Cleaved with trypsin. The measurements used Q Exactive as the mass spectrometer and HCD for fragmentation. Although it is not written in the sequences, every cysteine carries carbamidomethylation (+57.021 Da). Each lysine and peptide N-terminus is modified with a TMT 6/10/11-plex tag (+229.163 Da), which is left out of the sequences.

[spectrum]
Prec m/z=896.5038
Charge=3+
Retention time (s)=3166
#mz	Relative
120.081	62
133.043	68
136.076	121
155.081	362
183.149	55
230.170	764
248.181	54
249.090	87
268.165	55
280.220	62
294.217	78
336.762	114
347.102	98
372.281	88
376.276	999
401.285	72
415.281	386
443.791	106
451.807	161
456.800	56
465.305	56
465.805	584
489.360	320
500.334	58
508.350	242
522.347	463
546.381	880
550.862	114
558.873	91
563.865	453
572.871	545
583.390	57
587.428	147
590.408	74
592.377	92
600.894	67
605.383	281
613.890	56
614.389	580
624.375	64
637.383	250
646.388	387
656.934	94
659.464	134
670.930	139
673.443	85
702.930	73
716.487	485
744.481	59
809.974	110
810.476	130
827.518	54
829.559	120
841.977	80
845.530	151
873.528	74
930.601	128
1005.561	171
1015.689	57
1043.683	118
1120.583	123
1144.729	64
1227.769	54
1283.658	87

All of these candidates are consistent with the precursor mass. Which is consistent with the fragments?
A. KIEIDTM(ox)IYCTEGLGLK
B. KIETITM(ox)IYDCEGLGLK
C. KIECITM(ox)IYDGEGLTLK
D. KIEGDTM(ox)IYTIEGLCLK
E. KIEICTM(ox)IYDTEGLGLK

B. Matching b and y ions: 10 for A, 22 for B, 7 for C, 7 for D and 10 for E.

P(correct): 99%
Fragment ions: C(cam) immonium (133.043) | Y immonium (136.076) | intact tag (230.170) | internal-TM(ox) (249.090) | b1(2+) (294.217) | internal-CEG (347.102) | y1 (376.276) | b3(2+) (415.281) | b4-H2O(2+) (456.800) | b4(2+) (465.805) | y2 (489.360) | b5(2+) (522.347) | y3 (546.381) | b6-H2O(2+) (563.865) | b6(2+) (572.871) | b1 (587.428) | b7-H2O(2+) (637.383) | b7(2+) (646.388) | y4 (659.464) | b8(2+) (702.930) | y5 (716.487) | y6-H2O (827.518) | b3 (829.559) | b10(2+) (841.977) | y6 (845.530) | b4 (930.601) | y7 (1005.561) | a5 (1015.689) | b5 (1043.683) | y8 (1120.583) | b6 (1144.729) | b7-CH4SO (1227.769) | y9 (1283.658)